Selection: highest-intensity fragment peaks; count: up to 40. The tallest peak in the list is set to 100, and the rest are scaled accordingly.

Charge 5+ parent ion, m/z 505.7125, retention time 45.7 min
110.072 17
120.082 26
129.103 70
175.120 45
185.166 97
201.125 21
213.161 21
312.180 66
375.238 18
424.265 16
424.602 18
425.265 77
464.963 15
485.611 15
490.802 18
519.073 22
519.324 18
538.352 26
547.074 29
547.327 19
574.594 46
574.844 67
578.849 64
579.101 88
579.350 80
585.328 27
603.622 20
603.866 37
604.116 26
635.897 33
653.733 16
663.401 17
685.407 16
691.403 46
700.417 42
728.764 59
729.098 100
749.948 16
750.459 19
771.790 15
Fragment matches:
| m/z | ion |
|---|---|
| 175.120 | y1 |
| 312.180 | y2 |
| 425.265 | y3 |
| 538.352 | y4 |
| 635.897 | y10^2+ |
| 424.265 | y10^3+ |
| 700.417 | y11^2+ |
| 749.948 | y12^2+ |
| 728.764 | y18^3+ |
| 213.161 | b2 |
| 519.324 | y8-H2O^2+ |
| 185.166 | a2 |
| 201.125 | internal LS |
| 110.072 | imm. H |
| 120.082 | imm. F |
| 424.602 | y10^3+ M+1 |
| 729.098 | y18^3+ M+1 |
Possible identities: {"LVKLSRDITVESKRTIFLLHR": "high, 99%"}
Modifications: none | Molecular formula: C114H198N34O30 | Calculated mass: 2523.5013 Da

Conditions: The analysed material came from Homo sapiens. Proteolytic enzyme: trypsin. These are HCD spectra.